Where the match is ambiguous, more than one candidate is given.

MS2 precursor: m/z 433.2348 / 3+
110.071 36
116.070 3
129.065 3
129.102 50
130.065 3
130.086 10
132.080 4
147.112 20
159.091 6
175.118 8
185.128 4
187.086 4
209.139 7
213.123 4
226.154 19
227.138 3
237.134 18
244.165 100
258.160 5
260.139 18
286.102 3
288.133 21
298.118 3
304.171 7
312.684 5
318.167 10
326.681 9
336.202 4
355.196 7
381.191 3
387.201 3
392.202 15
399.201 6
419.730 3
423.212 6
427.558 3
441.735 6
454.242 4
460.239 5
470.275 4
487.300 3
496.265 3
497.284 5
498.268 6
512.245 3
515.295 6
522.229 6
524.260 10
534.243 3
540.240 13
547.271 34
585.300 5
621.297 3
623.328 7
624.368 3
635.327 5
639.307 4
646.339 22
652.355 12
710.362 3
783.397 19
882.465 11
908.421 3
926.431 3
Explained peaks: 110.071 imm. H, 129.102 y1-H2O, 130.086 y1-NH3, 147.112 y1, 159.091 imm. W, 209.139 int. VH-CO, 213.123 b2-NH3, 226.154 y2-H2O, 227.138 y2-NH3, 237.134 int. VH, 244.165 y2, 260.139 int. TW-CO, 288.133 int. TW, 318.167 b5-NH3++, 326.681 b5++, 336.202 int. VHV, 355.196 y3-H2O, 387.201 int. TWV, 392.202 y7++, 399.201 b3-NH3, 419.730 b7++, 423.212 int. WVH, 427.558 parent-NH3+++, 441.735 y8++, 454.242 b8-H2O++, 460.239 y4, 487.300 a4, 497.284 b4-H2O, 498.268 b4-NH3, 515.295 b4, 524.260 int. TWVH, 547.271 y5, 585.300 y10++, 635.327 b5-NH3, 646.339 y6, 652.355 b5, 783.397 y7, 882.465 y8
Peptide call: KTWVHVSSEPK
Match probability: 99%
Could also be: nothing close
Modified residues: none
Formula: C59H92N16O17
Monoisotopic mass: 1296.6826 Da
Cleavages seen: 8 of 10
Protein match: Titin (TTN, Q8WZ42)
Location: 17189-17199
Organism: Homo sapiens
Order not shown by the fragments: T2-W3, S8-E9

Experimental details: The origin of the sample is Homo sapiens. Enzyme used for proteolysis: trypsin. Fragmentation used: HCD.